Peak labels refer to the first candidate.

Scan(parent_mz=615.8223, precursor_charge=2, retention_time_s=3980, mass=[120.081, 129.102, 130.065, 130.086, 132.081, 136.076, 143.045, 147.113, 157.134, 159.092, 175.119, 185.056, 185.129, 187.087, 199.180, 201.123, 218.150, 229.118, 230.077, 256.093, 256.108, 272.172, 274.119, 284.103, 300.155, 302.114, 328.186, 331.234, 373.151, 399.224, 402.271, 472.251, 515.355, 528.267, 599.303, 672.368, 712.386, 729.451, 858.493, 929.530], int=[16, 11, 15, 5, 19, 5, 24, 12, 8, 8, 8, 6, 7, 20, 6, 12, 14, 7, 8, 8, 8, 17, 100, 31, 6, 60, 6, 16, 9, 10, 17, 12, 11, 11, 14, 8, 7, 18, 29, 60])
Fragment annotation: y(1)-H2O 129.102; y(1)-NH3 130.086; y(1) 147.113; LA-CO internal 157.134; immonium W 159.092; LA internal 185.129; y(2)-NH3 201.123; y(2) 218.150; a(2) 274.119; b(2)-H2O 284.103; b(2) 302.114; DVL internal 328.186; y(3) 331.234; b(3) 373.151; DVLA internal 399.224; y(4) 402.271; y(5) 515.355; y(7) 729.451; y(8) 858.493; y(9) 929.530
Likeliest peptide: DWAEDVLALAK (confidence 0.99)
Chemical formula: C56H87N13O18
Theoretical neutral mass: 1229.6292 Da
Mass error: +0.7 ppm
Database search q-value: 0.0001
Protein: 1-phosphatidylinositol 4,5-bisphosphate phosphodiesterase beta-2 (Plcb2, A3KGF7)
Residues: 125-135
Neutral mass: 1229.630 Da
Order not shown by the fragments: D1-W2, D5-V6

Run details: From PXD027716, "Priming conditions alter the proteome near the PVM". Species: Mus musculus. Recorded for this sample: strain: T. gondii ME49 expressing GFP and luciferase; material: bone marrow-derived dendritic cells; treatment: Toxoplasma gondii infection; time: 2 h post-infection. The peptides result from digestion with trypsin. Instrument: Q Exactive HF, HCD.